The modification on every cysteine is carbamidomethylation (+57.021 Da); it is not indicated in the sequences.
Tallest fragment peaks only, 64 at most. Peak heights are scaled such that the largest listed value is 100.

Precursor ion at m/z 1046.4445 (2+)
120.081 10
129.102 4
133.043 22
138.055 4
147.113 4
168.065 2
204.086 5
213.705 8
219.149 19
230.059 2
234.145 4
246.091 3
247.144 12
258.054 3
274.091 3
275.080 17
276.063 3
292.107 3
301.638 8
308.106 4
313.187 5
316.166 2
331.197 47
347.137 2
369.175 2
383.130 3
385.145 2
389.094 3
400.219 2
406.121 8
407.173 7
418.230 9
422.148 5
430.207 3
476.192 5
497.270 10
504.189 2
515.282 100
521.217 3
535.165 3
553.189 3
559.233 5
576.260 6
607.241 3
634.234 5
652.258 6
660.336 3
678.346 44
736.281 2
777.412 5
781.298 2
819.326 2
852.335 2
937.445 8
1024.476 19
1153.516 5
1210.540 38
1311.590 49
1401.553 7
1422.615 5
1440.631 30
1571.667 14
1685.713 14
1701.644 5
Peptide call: VFCNMETGESCVYPSPSK 0.99
Modifications: only the fixed ones
Molecular formula: C88H134N22O31S3
Calculated monoisotopic mass: 2090.8747 Da
Error: -0.1 ppm
Explained intensity: 85%
Cleavages seen: 16 of 17
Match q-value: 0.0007
What each peak is:
120.081 10 immonium F
129.102 4 y1-H2O+
133.043 22 immonium C(cam)
138.055 4 n/a
147.113 4 y1+
168.065 2 n/a
204.086 5 n/a
213.705 8 n/a
219.149 19 a2+
230.059 2 n/a
234.145 4 y2+
246.091 3 int NM
247.144 12 b2+
258.054 3 n/a
274.091 3 n/a
275.080 17 int CN
276.063 3 n/a
292.107 3 n/a
301.638 8 n/a
308.106 4 int FC
313.187 5 y3-H2O+
316.166 2 n/a
331.197 47 y3+
347.137 2 int SCV
369.175 2 int PSPS
383.130 3 n/a
385.145 2 n/a
389.094 3 n/a
400.219 2 y4-H2O+
406.121 8 int CNM
407.173 7 b3+
418.230 9 y4+
422.148 5 int FCN
430.207 3 n/a
476.192 5 n/a
497.270 10 y5-H2O+
504.189 2 b4-NH3+
515.282 100 y5+
521.217 3 b4+
535.165 3 int CNME
553.189 3 int FCNM
559.233 5 n/a
576.260 6 n/a
607.241 3 n/a
634.234 5 n/a
652.258 6 b5+
660.336 3 y6-H2O+
678.346 44 y6+
736.281 2 n/a
777.412 5 y7+
781.298 2 b6+
819.326 2 n/a
852.335 2 n/a
937.445 8 y8+
1024.476 19 y9+
1153.516 5 y10+
1210.540 38 y11+
1311.590 49 y12+
1401.553 7 n/a
1422.615 5 y13-H2O+
1440.631 30 y13+
1571.667 14 y14+
1685.713 14 y15+
1701.644 5 n/a

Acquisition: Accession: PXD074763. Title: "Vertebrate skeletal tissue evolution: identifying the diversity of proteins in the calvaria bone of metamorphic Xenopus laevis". Source species: Xenopus laevis. The study characterises the protein composition of calvaria (frontoparietal) bone from metamorphic Xenopus laevis tadpoles, to compare variation between sister proteins produced by gene duplication. Bone matrix proteins were extracted sequentially with guanidine (E1) and then EDTA (E2) and analysed by shotgun proteomics. Experimental condition: material: calvaria bone (frontoparietal); time: stage NF60 (metamorphic tadpole). Protease for the digest: trypsin. Note that the instrument was Q Exactive HF-X. Fragments with a clear isotope pattern were recalculated as singly charged ions.